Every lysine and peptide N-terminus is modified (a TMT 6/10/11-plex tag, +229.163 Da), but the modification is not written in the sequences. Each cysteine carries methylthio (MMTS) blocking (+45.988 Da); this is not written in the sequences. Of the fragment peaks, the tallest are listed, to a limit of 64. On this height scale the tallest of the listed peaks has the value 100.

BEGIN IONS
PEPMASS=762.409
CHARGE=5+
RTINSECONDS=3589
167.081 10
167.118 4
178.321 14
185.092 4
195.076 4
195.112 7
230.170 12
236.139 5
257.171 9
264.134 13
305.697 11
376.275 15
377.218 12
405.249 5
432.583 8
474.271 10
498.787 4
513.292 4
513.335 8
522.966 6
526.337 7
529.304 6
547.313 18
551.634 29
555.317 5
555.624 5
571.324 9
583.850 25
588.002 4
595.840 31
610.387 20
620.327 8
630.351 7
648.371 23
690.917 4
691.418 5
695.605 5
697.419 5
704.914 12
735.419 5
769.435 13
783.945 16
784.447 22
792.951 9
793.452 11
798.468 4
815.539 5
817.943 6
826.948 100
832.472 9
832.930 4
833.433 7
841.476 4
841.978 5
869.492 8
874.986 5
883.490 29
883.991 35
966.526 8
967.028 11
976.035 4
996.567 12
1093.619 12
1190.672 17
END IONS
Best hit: VKEVHDELEDLPSPPPPLS[Phospho]PPPTTSPHK, probability 95%
Chemical formula: C161[13C]12H275N37[15N]3O53P
Calculated mass: 3807.0104 Da
Matched intensity: 80%
Neutral mass: 3807.009 Da
Peak annotations: {"167.081": "internal-PS-H2O", "167.118": "internal-PP-CO", "185.092": "internal-PS", "195.112": "internal-PP", "230.170": "intact tag", "257.171": "y2++", "305.697": "y3++", "376.275": "y1", "405.249": "internal-PPPL", "432.583": "b7+++", "498.787": "y7++", "513.292": "b9+++", "513.335": "y2", "526.337": "b5++", "547.313": "y8++", "551.634": "b10+++", "555.624": "y13+++", "583.850": "b6++", "595.840": "y9++", "610.387": "y3", "620.327": "y15+++", "630.351": "y10-H3PO4++", "648.371": "b7++", "697.419": "y4", "704.914": "b8++", "735.419": "y12-H3PO4++", "769.435": "b9++", "783.945": "y13-H3PO4++", "784.447": "y13-H3PO4++ isotope", "798.468": "y5", "815.539": "b3", "817.943": "b10-H2O++", "826.948": "b10++", "832.472": "y14-H3PO4++", "832.930": "y13++", "833.433": "y13++ isotope", "883.490": "b11++", "883.991": "b11++ isotope", "966.526": "b13-H2O++", "967.028": "b13-NH3++", "996.567": "y7", "1093.619": "y8", "1190.672": "y9"}

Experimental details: The sample was taken from Mus musculus. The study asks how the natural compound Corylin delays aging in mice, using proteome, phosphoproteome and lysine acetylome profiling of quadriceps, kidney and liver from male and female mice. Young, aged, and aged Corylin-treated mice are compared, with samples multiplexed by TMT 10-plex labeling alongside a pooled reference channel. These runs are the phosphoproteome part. Sample conditions: strain: C57BL/6J; material: quadriceps muscle; extract: TiO2 phosphopeptide enrichment (acetyl-lysine flow-through); sex: female; mixed groups: young, aged, aged + Corylin, pooled reference. Enzyme used for proteolysis: trypsin. Instrument for these spectra: Orbitrap Fusion Lumos.